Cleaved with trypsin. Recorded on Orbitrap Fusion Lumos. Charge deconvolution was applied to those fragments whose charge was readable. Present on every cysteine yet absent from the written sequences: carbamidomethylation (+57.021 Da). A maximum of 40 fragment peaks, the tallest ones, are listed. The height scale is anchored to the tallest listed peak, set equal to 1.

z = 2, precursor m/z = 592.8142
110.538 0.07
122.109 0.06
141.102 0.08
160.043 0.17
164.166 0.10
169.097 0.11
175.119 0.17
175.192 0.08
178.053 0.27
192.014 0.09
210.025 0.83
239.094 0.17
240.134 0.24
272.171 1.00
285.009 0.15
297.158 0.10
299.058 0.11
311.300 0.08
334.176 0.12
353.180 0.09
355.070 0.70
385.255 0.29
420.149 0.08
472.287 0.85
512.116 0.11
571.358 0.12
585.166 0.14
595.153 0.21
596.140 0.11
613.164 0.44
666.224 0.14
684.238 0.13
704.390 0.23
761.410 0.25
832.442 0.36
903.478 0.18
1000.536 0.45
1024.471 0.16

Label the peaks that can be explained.
175.119 y1 +R, 704.390 y5, 761.410 y6 +G, 832.442 y7 +A, 903.478 y8 +A, 1000.536 y9 +P, 353.180 b4

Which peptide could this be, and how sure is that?
[+42.0106]-AAPAAGPVFWR
Confidence: 0.99

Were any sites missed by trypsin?
The peptide contains none.

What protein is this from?
CDP-diacylglycerol--glycerol-3-phosphate 3-phosphatidyltransferase, mitochondrial (Pgs1, Q8BHF7), residues 2 to 12.